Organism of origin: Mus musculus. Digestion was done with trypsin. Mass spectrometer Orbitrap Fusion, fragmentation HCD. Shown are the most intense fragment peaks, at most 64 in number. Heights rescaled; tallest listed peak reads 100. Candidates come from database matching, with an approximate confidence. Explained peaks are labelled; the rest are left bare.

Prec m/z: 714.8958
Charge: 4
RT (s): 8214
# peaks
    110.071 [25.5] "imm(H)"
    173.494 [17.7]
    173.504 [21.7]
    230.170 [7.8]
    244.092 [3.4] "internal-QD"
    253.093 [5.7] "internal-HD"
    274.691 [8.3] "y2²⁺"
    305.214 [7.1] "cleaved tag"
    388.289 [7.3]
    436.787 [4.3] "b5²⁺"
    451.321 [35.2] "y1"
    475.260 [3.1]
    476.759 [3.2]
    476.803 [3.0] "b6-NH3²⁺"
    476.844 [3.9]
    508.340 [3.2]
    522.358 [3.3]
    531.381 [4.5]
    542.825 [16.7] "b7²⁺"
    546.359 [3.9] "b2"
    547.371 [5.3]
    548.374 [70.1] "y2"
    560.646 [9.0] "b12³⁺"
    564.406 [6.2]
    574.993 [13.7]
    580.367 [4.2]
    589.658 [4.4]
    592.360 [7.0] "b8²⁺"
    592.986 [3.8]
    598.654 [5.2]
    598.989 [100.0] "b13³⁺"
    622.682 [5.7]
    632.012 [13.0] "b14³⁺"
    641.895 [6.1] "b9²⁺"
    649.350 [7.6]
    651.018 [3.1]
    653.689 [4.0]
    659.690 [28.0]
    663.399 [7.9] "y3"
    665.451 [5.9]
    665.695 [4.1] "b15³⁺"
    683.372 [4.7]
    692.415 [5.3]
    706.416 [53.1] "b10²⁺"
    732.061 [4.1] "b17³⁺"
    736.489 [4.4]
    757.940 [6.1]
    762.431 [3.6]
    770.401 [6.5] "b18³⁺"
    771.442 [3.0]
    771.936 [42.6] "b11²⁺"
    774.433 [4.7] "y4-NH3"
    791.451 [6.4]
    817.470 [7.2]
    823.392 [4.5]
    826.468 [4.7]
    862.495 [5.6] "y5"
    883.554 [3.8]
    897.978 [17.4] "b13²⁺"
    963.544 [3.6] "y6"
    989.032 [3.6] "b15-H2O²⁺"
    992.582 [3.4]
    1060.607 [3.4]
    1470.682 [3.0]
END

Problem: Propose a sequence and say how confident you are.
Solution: (+304.21)-QLVARPDVVEMHDVTAQDPK(+304.21)
Conf.: almost certain, 99%